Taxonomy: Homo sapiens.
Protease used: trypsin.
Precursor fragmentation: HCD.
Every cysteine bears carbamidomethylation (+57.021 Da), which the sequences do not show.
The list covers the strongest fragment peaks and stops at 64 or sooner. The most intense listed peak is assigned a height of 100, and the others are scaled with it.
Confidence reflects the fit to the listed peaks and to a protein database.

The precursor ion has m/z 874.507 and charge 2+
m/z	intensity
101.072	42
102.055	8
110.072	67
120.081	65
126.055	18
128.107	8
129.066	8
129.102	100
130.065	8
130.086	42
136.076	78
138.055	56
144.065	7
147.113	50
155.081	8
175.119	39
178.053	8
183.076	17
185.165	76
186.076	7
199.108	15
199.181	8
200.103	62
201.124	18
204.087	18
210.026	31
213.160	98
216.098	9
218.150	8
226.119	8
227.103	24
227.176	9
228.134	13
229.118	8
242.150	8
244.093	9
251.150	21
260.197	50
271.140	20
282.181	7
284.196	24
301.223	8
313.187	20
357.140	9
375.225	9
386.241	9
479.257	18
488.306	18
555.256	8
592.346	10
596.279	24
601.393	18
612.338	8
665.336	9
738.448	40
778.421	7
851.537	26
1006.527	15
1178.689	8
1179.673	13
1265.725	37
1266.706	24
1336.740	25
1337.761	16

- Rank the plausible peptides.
  VLAQASGNGVIHLLDLK, confident

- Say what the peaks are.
  147.113 y1, 260.197 y2, 375.225 y3, 488.306 y4, 601.393 y5, 738.448 y6, 851.537 y7, 1178.689 y11, 1265.725 y12, 1336.740 y13, 213.160 b2, 284.196 b3, 129.102 y1-H2O, 130.086 y1-NH3, 185.165 a2, 216.098 internal ASG, 271.140 internal AQA, 313.187 internal LAQ, 101.072 Q immonium, 110.072 H immonium

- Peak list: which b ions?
  b2 and b3.